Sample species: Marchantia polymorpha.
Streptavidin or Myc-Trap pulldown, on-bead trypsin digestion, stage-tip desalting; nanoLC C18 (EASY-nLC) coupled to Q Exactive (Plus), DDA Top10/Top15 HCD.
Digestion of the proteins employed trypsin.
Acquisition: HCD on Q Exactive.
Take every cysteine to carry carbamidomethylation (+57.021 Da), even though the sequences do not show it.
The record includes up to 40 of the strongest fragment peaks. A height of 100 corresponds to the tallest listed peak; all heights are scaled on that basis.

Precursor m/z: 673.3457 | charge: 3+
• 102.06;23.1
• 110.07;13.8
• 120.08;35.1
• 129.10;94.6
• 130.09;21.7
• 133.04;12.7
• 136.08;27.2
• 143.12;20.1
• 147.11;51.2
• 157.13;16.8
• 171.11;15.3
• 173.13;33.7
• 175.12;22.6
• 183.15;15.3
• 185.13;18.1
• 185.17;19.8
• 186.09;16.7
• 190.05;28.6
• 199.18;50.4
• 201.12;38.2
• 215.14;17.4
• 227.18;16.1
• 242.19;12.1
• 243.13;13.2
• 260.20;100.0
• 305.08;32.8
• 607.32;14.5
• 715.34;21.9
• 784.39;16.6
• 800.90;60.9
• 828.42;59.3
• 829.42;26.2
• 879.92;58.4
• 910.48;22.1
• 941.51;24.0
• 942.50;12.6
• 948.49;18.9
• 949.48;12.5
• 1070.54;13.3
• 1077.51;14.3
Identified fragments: 260.20 is y2; 129.10 is y1-H2O; 828.42 is b8; 879.92 is b16²⁺; 147.11 is y1; 941.51 is b9; 102.06 is E immonium; 715.34 is b7; 130.09 is y1-NH3; 948.49 is y8; 1077.51 is y9; 1070.54 is b10; 133.04 is C(cam) immonium; 242.19 is y2-H2O
Best candidate: DADRVTGLLECDGIKDIK
Match confidence: very likely, 90%
Elemental formula: C84H144N24O31S
Calculated monoisotopic mass: 2017.0150 Da
Mass error: +0.1 ppm
Explained intensity: 46%
Protein match: CobQ/CobB/MinD/ParA nucleotide binding domain-containing protein (AXG93_4363s1030, A0A176W2N6)
Species: Marchantia polymorpha
Order taken from the database: D1-G7, C11-D16